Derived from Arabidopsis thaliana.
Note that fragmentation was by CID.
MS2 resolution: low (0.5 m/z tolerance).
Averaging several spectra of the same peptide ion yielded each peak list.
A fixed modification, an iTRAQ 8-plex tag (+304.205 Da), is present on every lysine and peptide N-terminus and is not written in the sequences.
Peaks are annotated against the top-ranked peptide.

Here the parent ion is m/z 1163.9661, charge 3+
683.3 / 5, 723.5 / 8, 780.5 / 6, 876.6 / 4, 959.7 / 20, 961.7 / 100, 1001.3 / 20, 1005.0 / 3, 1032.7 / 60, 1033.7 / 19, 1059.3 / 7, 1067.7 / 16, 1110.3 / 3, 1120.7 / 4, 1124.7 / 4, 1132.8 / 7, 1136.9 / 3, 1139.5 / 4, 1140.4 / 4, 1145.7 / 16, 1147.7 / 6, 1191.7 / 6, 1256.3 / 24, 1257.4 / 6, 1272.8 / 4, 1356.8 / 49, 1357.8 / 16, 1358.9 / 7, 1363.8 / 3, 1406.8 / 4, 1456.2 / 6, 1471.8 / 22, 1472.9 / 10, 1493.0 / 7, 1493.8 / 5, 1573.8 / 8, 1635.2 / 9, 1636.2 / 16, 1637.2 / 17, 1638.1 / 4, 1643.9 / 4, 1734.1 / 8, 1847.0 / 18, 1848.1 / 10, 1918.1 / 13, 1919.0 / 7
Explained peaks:
m/z 961.7: y(5)
m/z 1032.7: y(6)
m/z 1356.8: y(9)
m/z 1471.8: y(10)
m/z 1643.9: y(12)
m/z 723.5: b(4)
m/z 780.5: b(5)
m/z 1120.7: b(8)
m/z 1191.7: b(9)
m/z 1363.8: b(11)
m/z 1493.0: b(12)
m/z 1734.1: b(14)
m/z 1847.0: b(15)
m/z 1918.1: b(16)
m/z 959.7: b(16)(2+)
m/z 1067.7: b(18)(2+)
m/z 1406.8: b(24)(2+)
m/z 1001.3: b(17)-H2O(2+)
m/z 1256.3: b(22)-H2O(2+)
m/z 1033.7: y(6) M+1
m/z 1357.8: y(9) M+1
m/z 1472.9: y(10) M+1
m/z 1848.1: b(15) M+1
m/z 1919.0: b(16) M+1
Shortlist:
* SAFLGPDQAATEQLLATDPQVAPWVQK (99%)
Mods: only the fixed ones | Molecular formula: C144[13C]14H249N39[15N]2O47 | Calculated monoisotopic mass: 3488.8765 Da | Share of listed intensity explained: 76% | From protein: Thylakoid lumenal 29 kDa protein, chloroplastic (TL29, P82281)